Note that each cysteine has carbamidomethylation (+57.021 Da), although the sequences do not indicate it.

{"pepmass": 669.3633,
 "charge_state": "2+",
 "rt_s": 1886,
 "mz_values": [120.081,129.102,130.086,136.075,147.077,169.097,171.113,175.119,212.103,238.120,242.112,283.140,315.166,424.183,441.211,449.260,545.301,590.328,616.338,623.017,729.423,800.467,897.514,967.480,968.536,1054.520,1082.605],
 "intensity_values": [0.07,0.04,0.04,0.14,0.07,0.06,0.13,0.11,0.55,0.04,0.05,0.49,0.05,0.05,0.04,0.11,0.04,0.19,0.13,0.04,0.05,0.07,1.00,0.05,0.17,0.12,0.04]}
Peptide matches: {"ASPNAPALAEAGLR": "confident"}
Mods: none | Chemical formula: C57H96N18O19 | Monoisotopic mass: 1336.7099 Da | Error: +1.6 ppm | Share of listed intensity explained: 83% | Cleavages seen: 9 of 13 | Protein's organism: Myxococcus xanthus | Residues the ladder does not order: A1-S2, E10-L13
Peak annotations: 897.514 (y9); 212.103 (int PN); 283.140 (int PNA); 590.328 (y12++); 968.536 (y10); 171.113 (int GL); 616.338 (y6); 175.119 (y1); 449.260 (y9++); 800.467 (y8); 169.097 (int AP); 729.423 (y7); 424.183 (b5-NH3); 441.211 (b5); 1082.605 (y11); 238.120 (b3-H2O); 545.301 (y5)

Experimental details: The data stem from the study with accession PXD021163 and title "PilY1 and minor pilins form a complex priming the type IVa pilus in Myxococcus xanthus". The origin of the sample is Myxococcus xanthus DK 1622. Conditions of this sample: strain: DK1622 derivative. Proteolytic enzyme: trypsin. Which instrument? Q Exactive.